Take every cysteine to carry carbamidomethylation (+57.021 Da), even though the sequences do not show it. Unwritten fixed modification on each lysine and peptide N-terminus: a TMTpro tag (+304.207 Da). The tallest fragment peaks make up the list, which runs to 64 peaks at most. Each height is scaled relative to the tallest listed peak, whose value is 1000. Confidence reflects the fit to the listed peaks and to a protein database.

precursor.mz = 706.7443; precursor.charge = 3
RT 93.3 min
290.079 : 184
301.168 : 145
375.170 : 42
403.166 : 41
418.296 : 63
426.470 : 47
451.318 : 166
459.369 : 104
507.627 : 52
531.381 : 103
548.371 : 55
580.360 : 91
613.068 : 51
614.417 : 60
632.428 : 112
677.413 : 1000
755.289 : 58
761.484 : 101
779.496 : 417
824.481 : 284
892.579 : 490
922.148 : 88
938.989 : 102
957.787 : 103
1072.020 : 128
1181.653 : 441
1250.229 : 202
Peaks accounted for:
  677.413 y3
  892.579 b5
  1181.653 b7
  779.496 b4
  824.481 y4
  290.079 internal CE
  451.318 y1
  632.428 b3
  531.381 b2
  761.484 b4-H2O
  580.360 y2
  418.296 b1
  614.417 b3-H2O
  403.166 internal ICE
Peptide: LITFICEIFPEK
Conf.: 0.99
Molecular formula: C88[13C]14H162N16[15N]4O25S; Calculated mass: 2117.2092 Da; Bond coverage: 10 of 11; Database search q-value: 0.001; Protein: Exportin-4 (XPO4, Q9C0E2); Protein positions: 983-994; Residues the ladder does not order: C6-E7

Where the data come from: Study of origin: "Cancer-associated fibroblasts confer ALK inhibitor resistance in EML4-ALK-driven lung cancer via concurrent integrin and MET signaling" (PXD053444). The sample material stems from Homo sapiens. Digestion: trypsin. Instrument of acquisition: Q Exactive.